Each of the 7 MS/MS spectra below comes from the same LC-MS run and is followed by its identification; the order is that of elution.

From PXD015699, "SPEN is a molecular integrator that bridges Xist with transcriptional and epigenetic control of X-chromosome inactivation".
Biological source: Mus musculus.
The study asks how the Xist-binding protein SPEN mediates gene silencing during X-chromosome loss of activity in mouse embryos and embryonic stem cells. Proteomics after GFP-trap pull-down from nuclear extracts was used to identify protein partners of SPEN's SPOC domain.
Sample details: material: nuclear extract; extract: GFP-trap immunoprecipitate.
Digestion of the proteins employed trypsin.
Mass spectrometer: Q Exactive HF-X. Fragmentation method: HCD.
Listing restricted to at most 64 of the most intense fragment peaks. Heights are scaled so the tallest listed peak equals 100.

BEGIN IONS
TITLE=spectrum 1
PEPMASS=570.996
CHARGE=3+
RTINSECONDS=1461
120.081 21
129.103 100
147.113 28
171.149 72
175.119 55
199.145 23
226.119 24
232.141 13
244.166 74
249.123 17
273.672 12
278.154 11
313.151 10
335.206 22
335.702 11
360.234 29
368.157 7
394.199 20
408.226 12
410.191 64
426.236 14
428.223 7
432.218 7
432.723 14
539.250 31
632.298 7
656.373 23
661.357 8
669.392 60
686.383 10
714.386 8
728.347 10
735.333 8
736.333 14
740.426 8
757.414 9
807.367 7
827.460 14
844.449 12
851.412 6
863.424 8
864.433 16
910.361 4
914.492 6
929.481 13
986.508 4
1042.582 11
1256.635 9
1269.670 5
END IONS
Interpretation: VVKKPASSSSAPQSIPK
ID confidence: 99%
Chemical formula: C75H131N21O24
Calculated monoisotopic mass: 1709.9676 Da
Bonds covered: 8 of 16
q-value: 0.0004
Organism: Mus musculus
Measured neutral mass: 1709.966 Da
Stretches of unproven order: P5-S8, P12-I15
Marked peaks:
129.103	y1-H2O
147.113	y1
171.149	a2
199.145	b2
244.166	y2
313.151	int. PQS
335.206	y6(2+)
426.236	int. PQSI
669.392	y6
740.426	y7
827.460	y8
914.492	y9
1042.582	b11
1256.635	y13

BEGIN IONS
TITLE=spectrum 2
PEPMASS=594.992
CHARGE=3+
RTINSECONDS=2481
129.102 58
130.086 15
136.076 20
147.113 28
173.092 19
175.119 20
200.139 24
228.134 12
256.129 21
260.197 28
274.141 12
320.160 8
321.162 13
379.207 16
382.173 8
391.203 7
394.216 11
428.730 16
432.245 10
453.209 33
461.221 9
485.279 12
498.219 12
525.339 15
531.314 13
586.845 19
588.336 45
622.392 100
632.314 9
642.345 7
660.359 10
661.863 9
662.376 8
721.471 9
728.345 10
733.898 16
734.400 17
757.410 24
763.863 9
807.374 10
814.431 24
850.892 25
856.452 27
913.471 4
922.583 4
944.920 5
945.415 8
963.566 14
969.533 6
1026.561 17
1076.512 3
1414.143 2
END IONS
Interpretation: IKREVDDLGPEVGDIK
ID confidence: 99%
Chemical formula: C77H131N21O27
Calculated monoisotopic mass: 1781.9523 Da
Bonds covered: 8 of 15
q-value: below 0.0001
Organism: Mus musculus
Measured neutral mass: 1781.954 Da
Stretches of unproven order: I1-D7, G13-D14
Marked peaks:
129.102	y1-H2O
130.086	y1-NH3
147.113	y1
260.197	y2
379.207	y7(2+)
428.730	b7(2+)
432.245	y4
498.219	int. PEVGD
531.314	y5
642.345	y6-H2O
660.359	y6
757.410	y7
814.431	y8
856.452	b7
969.533	b8
1026.561	b9

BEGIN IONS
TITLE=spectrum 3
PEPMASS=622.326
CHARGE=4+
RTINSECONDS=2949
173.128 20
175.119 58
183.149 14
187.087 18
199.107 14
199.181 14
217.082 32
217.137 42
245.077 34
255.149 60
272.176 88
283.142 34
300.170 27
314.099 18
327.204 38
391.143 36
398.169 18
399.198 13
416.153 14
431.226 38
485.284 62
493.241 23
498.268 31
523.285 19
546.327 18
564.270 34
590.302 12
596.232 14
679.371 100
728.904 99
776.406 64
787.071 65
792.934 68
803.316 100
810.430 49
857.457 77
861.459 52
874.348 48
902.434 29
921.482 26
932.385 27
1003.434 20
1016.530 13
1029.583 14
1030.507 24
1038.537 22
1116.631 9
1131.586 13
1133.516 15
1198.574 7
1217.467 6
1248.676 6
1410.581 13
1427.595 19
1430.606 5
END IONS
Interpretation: KPGQSFQEQVEHYRDKLLQR
ID confidence: 90%
Chemical formula: C109H172N34O33
Calculated monoisotopic mass: 2485.2826 Da
Bonds covered: 9 of 19
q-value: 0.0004
Organism: Mus musculus
Measured neutral mass: 2485.275 Da
Stretches of unproven order: P2-Q4, E11-Q19
Marked peaks:
175.119	y1
283.142	int. PGQ
498.268	b5
590.302	y19(4+)
679.371	y10(2+)
728.904	y11(2+)
792.934	y12(2+)
857.457	y13(2+)
902.434	b8
921.482	y14(2+)
1038.537	y16(2+)

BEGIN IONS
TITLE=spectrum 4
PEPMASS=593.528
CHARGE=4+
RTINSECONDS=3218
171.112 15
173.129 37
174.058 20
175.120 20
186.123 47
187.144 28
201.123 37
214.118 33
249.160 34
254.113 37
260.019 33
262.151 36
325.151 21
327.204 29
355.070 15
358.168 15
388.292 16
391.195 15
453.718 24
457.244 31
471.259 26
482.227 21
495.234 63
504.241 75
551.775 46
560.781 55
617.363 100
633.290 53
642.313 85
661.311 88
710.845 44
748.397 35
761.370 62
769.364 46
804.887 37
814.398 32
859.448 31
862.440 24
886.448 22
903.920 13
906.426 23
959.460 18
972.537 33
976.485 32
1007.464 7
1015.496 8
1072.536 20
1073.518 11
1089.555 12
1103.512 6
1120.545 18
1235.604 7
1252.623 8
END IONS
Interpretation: LSSEMNTSTVNSAREELMESR
ID confidence: 90%
Chemical formula: C93H159N29O39S2
Calculated monoisotopic mass: 2370.0791 Da
Bonds covered: 9 of 20
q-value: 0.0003
Organism: Mus musculus
Measured neutral mass: 2370.083 Da
Stretches of unproven order: L1-S2, S3-T7, N11-S12, A13-M18
Marked peaks:
173.129	a2
175.120	y1
201.123	b2
262.151	y2
391.195	y3
551.775	y9-H2O(2+)
560.781	y9(2+)
661.311	y11(2+)
710.845	y12(2+)
761.370	y13(2+)
804.887	y14(2+)
903.920	y16-NH3(2+)
1103.512	y9-NH3
1120.545	y9

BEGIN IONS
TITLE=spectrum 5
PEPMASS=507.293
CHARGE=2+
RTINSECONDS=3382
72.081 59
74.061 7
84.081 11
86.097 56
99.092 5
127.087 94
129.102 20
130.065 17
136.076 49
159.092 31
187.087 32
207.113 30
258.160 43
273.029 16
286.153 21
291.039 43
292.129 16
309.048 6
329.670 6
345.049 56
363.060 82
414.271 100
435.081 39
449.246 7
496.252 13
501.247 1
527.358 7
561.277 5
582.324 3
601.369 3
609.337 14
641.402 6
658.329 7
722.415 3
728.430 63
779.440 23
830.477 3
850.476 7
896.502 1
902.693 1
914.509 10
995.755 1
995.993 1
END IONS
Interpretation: VWSNIPGLK
ID confidence: 99%
Chemical formula: C48H76N12O12
Calculated monoisotopic mass: 1012.5706 Da
Bonds covered: 5 of 8
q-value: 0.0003
Organism: Mus musculus
Measured neutral mass: 1012.571 Da
Stretches of unproven order: P6-K9
Marked peaks:
72.081	imm. V
84.081	imm. K-NH3
86.097	imm. L/I
129.102	y1-H2O
159.092	imm. W
258.160	a2
286.153	b2
414.271	y4
449.246	y8-NH3(2+)
501.247	int. WSNI
527.358	y5
641.402	y6
728.430	y7
896.502	y8-H2O
914.509	y8
Apparently also in the isolation window: YAGLLFSSR (2+), giving b3 292.129, y4 496.252, y5 609.337, y6 722.415, y7 779.440, y8 850.476

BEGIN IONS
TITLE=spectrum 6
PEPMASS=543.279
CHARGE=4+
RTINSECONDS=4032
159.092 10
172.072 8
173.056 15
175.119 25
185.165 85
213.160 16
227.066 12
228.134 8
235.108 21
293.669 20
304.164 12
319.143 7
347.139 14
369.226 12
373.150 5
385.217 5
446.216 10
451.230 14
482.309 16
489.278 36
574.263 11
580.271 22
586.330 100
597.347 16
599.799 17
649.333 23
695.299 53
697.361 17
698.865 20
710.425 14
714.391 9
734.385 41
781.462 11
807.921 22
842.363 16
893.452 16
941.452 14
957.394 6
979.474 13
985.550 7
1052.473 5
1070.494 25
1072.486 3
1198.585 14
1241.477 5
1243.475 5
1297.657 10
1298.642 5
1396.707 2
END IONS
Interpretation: VIGDGNFAVVKECVDRYTGK
ID confidence: 90%
Chemical formula: C95H152N26O30S
Calculated monoisotopic mass: 2169.0888 Da
Bonds covered: 9 of 19
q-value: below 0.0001
Organism: Mus musculus
Measured neutral mass: 2169.087 Da
Stretches of unproven order: V1-I2, G3-D4, G5-N6, C13-K20
Marked peaks:
185.165	a2
213.160	b2
304.164	y5-NH3(2+)
319.143	int. GNF
599.799	y10(2+)
649.333	y11(2+)
698.865	y12(2+)
734.385	y13(2+)
807.921	y14(2+)
893.452	y16(2+)
941.452	y8
979.474	y18(2+)
1070.494	y9
1198.585	y10
1297.657	y11

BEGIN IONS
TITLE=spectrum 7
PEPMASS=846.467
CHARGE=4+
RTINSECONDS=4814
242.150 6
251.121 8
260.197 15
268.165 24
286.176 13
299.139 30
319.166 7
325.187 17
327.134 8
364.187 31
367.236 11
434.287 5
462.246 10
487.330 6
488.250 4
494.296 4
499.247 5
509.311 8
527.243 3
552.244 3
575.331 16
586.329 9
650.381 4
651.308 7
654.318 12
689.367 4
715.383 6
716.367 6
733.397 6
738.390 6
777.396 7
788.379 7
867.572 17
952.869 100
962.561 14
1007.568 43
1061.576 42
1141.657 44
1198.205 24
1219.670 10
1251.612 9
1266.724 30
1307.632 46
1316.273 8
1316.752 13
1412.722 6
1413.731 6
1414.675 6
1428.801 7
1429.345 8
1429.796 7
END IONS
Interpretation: TVYYPQVHLGTISGAGMVRPTSVTPGLLQVLK
ID confidence: 90%
Chemical formula: C154H252N40O43S
Calculated monoisotopic mass: 3381.8483 Da
Bonds covered: 11 of 31
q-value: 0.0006
Organism: Mus musculus
Measured neutral mass: 3381.839 Da
Stretches of unproven order: T1-V2, P5-Q6, G10-S13, G14-T24, P25-L28, Q29-V30, L31-K32
Marked peaks:
242.150	int. LQ
260.197	y2
268.165	int. PGL
299.139	int. YY-CO
325.187	int. PQV
327.134	int. YY
364.187	b3
434.287	y8(2+)
462.246	int. PQVH
487.330	y4
488.250	int. YPQV
509.311	int. PGLLQ
527.243	b4
552.244	int. YYPQ
575.331	int. PQVHL
867.572	y8
952.869	y28(3+)
962.561	y19(2+)
1061.576	y30(3+)
1141.657	y23(2+)
1198.205	y24(2+)
1266.724	y25(2+)
1316.273	y26(2+)
1428.801	y28(2+)